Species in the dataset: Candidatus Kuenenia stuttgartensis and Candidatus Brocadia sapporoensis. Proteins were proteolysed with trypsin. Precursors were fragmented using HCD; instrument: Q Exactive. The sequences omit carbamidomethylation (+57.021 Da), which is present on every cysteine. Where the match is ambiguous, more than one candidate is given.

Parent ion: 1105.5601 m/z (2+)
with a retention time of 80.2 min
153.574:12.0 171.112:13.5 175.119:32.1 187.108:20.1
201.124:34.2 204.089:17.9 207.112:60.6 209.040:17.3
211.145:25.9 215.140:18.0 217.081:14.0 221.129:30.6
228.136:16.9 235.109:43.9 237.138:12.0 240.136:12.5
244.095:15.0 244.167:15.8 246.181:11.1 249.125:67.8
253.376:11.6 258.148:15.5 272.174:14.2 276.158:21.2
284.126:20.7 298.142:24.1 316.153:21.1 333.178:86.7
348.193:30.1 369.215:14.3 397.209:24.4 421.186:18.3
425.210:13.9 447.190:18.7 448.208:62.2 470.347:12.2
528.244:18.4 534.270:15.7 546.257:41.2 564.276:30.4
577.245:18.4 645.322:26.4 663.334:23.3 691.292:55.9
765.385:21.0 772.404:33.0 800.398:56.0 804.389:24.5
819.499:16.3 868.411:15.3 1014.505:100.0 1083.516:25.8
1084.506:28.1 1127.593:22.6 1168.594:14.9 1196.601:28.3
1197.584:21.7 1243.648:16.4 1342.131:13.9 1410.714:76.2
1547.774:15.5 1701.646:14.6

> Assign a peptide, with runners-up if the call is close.
- TFVSEVHPADIPLINEN(deam)GEK, probability 99%

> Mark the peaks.
187.108 is internal VS | 211.145 is internal IP | 217.081 is internal SE | 221.129 is a2 | 228.136 is internal IN | 237.138 is internal VH | 244.095 is internal NE | 249.125 is b2 | 258.148 is y2-H2O | 276.158 is y2 | 284.126 is internal PAD | 316.153 is y3-NH3 | 333.178 is y3 | 348.193 is b3 | 397.209 is internal PADI | 421.186 is internal HPAD | 448.208 is y4 | 546.257 is b5-H2O | 564.276 is b5 | 577.245 is y5 | 645.322 is b6-H2O | 663.334 is b6 | 691.292 is y6 | 765.385 is y14-H2O++ | 772.404 is a7 | 800.398 is b7 | 804.389 is y7 | 1014.505 is y9 | 1083.516 is b10 | 1127.593 is y10 | 1196.601 is b11 | 1410.714 is y13 | 1547.774 is y14

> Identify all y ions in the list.
y2, y3, y4, y5, y6, y7, y9, y10, y13 and y14.